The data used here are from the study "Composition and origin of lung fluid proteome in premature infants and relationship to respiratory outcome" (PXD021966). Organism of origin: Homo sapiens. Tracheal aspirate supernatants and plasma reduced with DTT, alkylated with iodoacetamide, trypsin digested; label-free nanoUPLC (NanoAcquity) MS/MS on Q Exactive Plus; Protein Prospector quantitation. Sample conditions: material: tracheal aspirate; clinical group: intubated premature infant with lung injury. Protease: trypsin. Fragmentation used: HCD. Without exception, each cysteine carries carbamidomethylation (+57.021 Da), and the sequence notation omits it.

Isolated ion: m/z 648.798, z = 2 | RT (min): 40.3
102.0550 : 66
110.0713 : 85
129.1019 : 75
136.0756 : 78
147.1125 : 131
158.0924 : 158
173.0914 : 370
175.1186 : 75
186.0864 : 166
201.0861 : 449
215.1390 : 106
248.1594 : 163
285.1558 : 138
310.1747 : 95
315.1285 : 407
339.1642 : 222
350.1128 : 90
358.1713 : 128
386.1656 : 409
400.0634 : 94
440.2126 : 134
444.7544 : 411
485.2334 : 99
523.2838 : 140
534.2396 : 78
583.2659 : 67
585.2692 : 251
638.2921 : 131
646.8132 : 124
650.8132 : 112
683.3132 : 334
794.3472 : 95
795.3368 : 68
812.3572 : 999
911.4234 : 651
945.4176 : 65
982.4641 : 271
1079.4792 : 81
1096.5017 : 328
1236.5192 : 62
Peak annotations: y6 812.3572; y7 911.4234; b2 201.0861; b4 386.1656; b3 315.1285; a2 173.0914; y5 683.3132; y9 1096.5017; y8 982.4641; int NA 186.0864; y2 248.1594; int NA-CO 158.0924; y4 523.2838; int NAV 285.1558; y1 147.1125; a4 358.1713; b5 485.2334; y6-H2O 794.3472; y9-NH3 1079.4792; y1-H2O 129.1019; y6-NH3 795.3368; E immonium 102.0550
Peptide call: AENAVECFQTK
Confidence in the match: 0.99
Modified residues: only the fixed ones
Theoretical neutral mass: 1295.5816 Da
Matched intensity: 72%
Cleavages seen: 8 of 10
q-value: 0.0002
From protein: Alpha-fetoprotein (AFP, P02771)
Position in protein: 195-205
Organism: Homo sapiens
Measured neutral mass: 1295.581 Da
Order taken from the database: A1-E2, F8-Q9